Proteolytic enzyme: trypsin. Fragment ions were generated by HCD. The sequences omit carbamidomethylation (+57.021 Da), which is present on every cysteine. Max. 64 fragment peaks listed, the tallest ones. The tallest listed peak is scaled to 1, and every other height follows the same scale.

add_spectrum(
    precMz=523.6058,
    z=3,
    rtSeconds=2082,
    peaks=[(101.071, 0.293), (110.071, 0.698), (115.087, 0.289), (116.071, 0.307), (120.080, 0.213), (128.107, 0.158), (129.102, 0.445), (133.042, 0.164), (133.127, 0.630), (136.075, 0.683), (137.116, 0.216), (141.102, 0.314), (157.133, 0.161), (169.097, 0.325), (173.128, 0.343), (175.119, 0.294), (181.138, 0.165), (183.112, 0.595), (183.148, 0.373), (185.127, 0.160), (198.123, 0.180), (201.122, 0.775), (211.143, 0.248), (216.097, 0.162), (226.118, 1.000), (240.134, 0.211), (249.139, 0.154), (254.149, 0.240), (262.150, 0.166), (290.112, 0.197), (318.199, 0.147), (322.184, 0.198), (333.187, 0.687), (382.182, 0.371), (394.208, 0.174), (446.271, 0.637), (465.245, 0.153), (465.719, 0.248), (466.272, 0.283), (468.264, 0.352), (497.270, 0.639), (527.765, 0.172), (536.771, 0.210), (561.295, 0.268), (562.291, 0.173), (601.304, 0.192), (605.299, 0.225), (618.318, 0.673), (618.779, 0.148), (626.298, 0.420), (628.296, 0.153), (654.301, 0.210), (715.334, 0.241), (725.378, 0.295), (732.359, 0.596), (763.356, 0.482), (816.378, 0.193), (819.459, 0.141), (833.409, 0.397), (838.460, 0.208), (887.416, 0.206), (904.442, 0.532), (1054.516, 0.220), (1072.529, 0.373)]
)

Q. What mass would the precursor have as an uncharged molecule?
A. Mass (neutral) 1567.796 Da, computed as (m/z − 1.00728) × 3.

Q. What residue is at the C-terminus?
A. Arginine, symbol R.

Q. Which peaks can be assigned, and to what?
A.
* 226.118 = int PQ
* 201.122 = b2
* 333.187 = y3
* 618.318 = y6
* 497.270 = b5
* 446.271 = y4
* 732.359 = y7
* 183.112 = b2-H2O
* 904.442 = y9
* 833.409 = y8
* 1072.529 = y11
* 173.128 = a2
* 169.097 = int AP
* 141.102 = int AP-CO
* 175.119 = y1
* 101.071 = Imm-Q
* 561.295 = y5
* 715.334 = y7-NH3
* 254.149 = b3-H2O
* 1054.516 = y11-H2O
* 240.134 = int PAA
* 536.771 = y11(2+)
* 887.416 = y9-NH3
* 816.378 = y8-NH3
* 198.123 = int PQ-CO
* 394.208 = int APQP
* 527.765 = y11-H2O(2+)
* 262.150 = y2
* 216.097 = int TN
* 157.133 = int LA-CO
* 185.127 = int LA
* 465.245 = int PQPAA

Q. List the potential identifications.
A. VTAPQPAATNGDLASR
Confidence in the match: firm, 99%

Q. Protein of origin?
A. Calcium-transporting ATPase type 2C member 1 (ATP2C1, P98194), residues 198 to 213.